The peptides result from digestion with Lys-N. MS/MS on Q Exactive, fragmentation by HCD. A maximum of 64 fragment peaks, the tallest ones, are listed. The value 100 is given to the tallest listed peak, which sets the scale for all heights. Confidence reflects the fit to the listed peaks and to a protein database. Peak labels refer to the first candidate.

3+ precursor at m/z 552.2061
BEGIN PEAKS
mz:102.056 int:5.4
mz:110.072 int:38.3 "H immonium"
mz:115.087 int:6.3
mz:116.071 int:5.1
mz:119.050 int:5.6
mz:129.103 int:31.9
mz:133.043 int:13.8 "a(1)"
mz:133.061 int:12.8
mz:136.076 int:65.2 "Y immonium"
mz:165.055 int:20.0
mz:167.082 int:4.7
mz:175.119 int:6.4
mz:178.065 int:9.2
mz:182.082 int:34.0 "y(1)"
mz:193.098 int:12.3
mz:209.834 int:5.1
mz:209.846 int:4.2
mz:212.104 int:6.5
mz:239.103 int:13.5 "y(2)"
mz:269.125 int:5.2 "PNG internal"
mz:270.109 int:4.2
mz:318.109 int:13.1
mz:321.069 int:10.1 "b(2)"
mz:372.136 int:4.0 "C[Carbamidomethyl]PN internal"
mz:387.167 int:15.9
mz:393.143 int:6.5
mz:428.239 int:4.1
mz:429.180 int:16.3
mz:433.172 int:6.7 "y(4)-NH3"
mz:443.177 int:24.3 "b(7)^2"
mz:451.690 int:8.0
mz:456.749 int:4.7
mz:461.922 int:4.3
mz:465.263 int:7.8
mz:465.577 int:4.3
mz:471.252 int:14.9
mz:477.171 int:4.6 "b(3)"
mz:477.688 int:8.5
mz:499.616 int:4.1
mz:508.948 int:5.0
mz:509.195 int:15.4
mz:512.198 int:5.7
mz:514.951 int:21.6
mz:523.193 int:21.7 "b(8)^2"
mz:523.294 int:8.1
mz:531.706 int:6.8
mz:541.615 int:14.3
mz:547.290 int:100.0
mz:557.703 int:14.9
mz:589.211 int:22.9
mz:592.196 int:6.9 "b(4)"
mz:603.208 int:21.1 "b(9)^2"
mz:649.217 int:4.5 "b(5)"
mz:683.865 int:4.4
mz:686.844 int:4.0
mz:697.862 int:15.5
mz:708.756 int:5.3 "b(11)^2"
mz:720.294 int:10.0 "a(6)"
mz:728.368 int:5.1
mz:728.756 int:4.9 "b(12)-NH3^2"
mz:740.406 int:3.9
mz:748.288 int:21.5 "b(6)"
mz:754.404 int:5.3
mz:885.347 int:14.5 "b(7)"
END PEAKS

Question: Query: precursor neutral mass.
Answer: 1653.596 Da = 3 × (m/z − 1.00728).

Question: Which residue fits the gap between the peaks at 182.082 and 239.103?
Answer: The gap amounts to 57.021; the matching residue is glycine (G) at residue mass 57.021.

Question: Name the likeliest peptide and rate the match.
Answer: C[Carbamidomethyl]C[Carbamidomethyl]RDGVHC[Carbamidomethyl]C[Carbamidomethyl]PNGY
Chance of being right: 99%
Also possible: -

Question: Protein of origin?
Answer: Granulins domain-containing protein (BOX15_Mlig012272g1, A0A267DUB2), residues 659 to 671 (other genes whose proteins hold it: 4).